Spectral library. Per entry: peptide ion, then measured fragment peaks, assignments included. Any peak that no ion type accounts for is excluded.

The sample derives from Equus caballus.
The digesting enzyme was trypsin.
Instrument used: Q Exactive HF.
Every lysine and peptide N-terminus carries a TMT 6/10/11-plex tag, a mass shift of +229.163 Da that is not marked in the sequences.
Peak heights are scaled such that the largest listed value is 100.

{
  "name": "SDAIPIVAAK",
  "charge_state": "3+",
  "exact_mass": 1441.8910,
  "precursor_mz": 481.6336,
  "data": {"115.087": [2, "internal AA-CO"], "143.081": [1, "internal AA"], "143.118": [4, "internal VA-CO"], "171.113": [4, "internal VA"], "183.149": [27, "internal IP-CO"], "211.144": [17, "internal IP"], "230.170": [18, "intact tag"], "242.150": [1, "internal VAA"], "310.212": [3, "internal PIV"], "317.202": [2, "b1+"], "376.275": [32, "y1+"], "432.229": [32, "b2+"], "447.312": [42, "y2+"], "475.271": [7, "a3+"], "503.266": [67, "b3+"], "518.349": [57, "y3+"], "588.355": [17, "a4+"], "598.341": [1, "b4-H2O+"], "616.350": [100, "b4+"], "617.417": [34, "y4+"], "713.402": [8, "b5+"], "730.502": [4, "y5+"], "798.491": [3, "a6+"], "826.486": [15, "b6+"], "827.553": [2, "y6+"]}
}
Conf.: 99%

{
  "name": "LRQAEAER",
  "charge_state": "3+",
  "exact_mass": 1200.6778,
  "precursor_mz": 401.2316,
  "data": {"112.087": [17, "Imm-R-NH3"], "158.092": [26, "y1-NH3+"], "173.092": [5, "internal AE-CO"], "175.119": [100, "y1+"], "201.087": [8, "internal AE"], "230.170": [42, "intact tag"], "250.181": [12, "b2++"], "287.135": [5, "y2-NH3+"], "304.161": [8, "y2+"], "305.697": [7, "b3-NH3++"], "315.259": [8, "a1+"], "343.254": [15, "b1+"], "375.198": [31, "y3+"], "414.250": [22, "b5++"], "449.768": [8, "b6++"], "482.328": [22, "b2-NH3+"], "486.230": [11, "y4-H2O+"], "504.241": [19, "y4+"], "514.292": [10, "b7++"], "575.278": [17, "y5+"], "610.387": [11, "b3-NH3+"], "681.424": [4, "b4-NH3+"], "686.308": [6, "y6-NH3+"], "703.337": [9, "y6+"], "842.409": [5, "y7-NH3+"]}
}
Conf.: 99%

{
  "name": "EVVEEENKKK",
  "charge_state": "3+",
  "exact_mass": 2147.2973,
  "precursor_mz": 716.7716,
  "data": {"230.170": [100, "intact tag"], "331.217": [11, "a1+"], "359.212": [31, "b1+"], "376.275": [33, "y1+"], "430.286": [5, "a2+"], "458.280": [15, "b2+"], "557.349": [12, "b3+"], "602.920": [10, "y4++"], "667.441": [9, "y5++"], "686.391": [11, "b4+"], "710.768": [5, "prec-H2O+++"], "711.099": [15, "prec-NH3+++"], "731.962": [9, "y6++"], "733.531": [5, "y2+"], "796.483": [7, "y7++"], "815.434": [8, "b5+"], "846.019": [11, "y8++"], "887.020": [5, "b9++"], "895.552": [16, "y9++"], "944.478": [8, "b6+"]}
}
Conf.: 99%